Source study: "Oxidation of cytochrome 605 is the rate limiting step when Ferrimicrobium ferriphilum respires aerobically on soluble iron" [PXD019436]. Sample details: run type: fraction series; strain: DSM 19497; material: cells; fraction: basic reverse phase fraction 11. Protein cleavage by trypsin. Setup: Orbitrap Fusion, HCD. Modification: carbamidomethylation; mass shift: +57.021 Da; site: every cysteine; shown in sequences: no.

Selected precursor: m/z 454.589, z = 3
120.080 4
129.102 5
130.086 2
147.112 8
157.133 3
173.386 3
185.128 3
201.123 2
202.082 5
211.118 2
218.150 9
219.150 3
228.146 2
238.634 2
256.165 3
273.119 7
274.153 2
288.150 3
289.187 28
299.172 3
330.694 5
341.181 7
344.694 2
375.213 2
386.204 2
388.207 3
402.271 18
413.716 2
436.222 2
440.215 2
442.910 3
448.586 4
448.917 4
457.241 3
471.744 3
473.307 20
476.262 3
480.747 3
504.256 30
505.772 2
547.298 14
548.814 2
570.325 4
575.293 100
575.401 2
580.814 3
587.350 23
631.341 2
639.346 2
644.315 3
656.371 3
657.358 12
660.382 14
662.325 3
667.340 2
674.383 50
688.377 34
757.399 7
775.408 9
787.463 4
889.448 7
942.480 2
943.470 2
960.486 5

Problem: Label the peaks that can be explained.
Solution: 120.080 is imm(F), 129.102 is y1-H2O+, 130.086 is y1-NH3+, 147.112 is y1+, 157.133 is internal AL-CO, 185.128 is internal AL, 201.123 is y2-NH3+, 202.082 is internal SN, 211.118 is b2-NH3+, 218.150 is y2+, 228.146 is b2+, 256.165 is internal AIA, 273.119 is internal SNA, 288.150 is b5++, 289.187 is y3+, 299.172 is internal NAI, 344.694 is b6++, 375.213 is b3+, 386.204 is internal ALSN, 388.207 is b7++, 402.271 is y4+, 436.222 is b8-H2O++, 448.586 is precursor-H2O+++, 448.917 is precursor-NH3+++, 471.744 is b9-H2O++, 473.307 is y5+, 476.262 is a4+, 480.747 is b9++, 504.256 is b4+, 547.298 is a5+, 570.325 is y6-NH3+, 575.293 is b5+, 587.350 is y6+, 656.371 is y7-H2O+, 657.358 is y7-NH3+, 660.382 is a6+, 674.383 is y7+, 688.377 is b6+, 757.399 is b7-H2O+, 775.408 is b7+, 787.463 is y8+, 889.448 is b8+, 942.480 is b9-H2O+, 943.470 is b9-NH3+, 960.486 is b9+

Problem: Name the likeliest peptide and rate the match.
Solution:
1) ARFEALSNAIAAK (0.99)

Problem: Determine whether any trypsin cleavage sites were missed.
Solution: The peptide has 1, after R2.